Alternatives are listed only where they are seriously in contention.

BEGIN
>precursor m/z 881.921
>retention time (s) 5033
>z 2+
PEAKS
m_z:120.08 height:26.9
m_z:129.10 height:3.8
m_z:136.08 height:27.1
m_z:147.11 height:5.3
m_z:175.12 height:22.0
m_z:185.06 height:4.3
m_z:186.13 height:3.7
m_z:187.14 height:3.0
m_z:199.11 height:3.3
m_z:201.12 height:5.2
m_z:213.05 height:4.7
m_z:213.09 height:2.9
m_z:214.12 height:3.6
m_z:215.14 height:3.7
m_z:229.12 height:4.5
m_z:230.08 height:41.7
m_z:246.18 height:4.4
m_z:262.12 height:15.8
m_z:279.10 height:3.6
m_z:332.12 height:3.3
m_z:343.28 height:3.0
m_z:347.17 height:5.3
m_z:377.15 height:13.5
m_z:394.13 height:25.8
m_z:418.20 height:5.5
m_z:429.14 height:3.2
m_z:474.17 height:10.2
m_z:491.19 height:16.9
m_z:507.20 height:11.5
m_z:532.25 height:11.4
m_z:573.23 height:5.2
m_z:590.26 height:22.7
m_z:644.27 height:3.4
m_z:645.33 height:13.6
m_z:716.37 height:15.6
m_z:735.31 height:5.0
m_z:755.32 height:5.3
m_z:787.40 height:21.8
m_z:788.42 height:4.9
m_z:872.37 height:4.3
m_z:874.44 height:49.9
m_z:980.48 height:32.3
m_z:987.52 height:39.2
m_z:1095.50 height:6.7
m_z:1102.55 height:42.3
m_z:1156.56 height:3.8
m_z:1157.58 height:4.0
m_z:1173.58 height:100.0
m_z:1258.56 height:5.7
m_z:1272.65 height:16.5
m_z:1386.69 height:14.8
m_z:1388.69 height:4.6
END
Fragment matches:
immonium F 120.08
y1 175.12
internal NV-CO 186.13
internal LS 201.12
b2-NH3 213.05
internal NV 214.12
internal DL 229.12
b2 230.08
internal NF 262.12
y3 347.17
b3 377.15
y4 418.20
b4-NH3 474.17
b4 491.19
y5 532.25
b5-NH3 573.23
b5 590.26
b6-NH3 644.27
y6 645.33
y7 716.37
y8 787.40
b8-NH3 872.37
y9 874.44
y10 987.52
y11 1102.55
y12-NH3 1156.56
y12 1173.58
y13 1272.65
y14 1386.69
Possible peptides: {"DNFNVADLSAALNAGDR": "99%"}
Modified residues: none; Calculated mass: 1761.8282 Da; Intensity explained: 75%; Bonds covered: 14 of 16; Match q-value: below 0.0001; Protein: Uncharacterized protein (LOC101245031, A0A3Q7J2T2); Position in protein: 6-22; Protein's organism: Solanum lycopersicum; Observed mass: 1761.827 Da; Order taken from the database: D1-N2, G15-D16
Probably co-isolated: YDDLYDPMYDLDVK, 2+, precursor 882.89. Ions: y1 147.11, y2 246.18, b2 279.10, b3 394.13, y8 980.48, y9 1095.50, y10 1258.56

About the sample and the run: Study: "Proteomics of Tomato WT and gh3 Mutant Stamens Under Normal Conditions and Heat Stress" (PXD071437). Source species: Solanum lycopersicum. Sample details: strain: Micro-Tom; material: stamens from 10 mm floral buds. Protein cleavage by trypsin. Recorded on Q Exactive.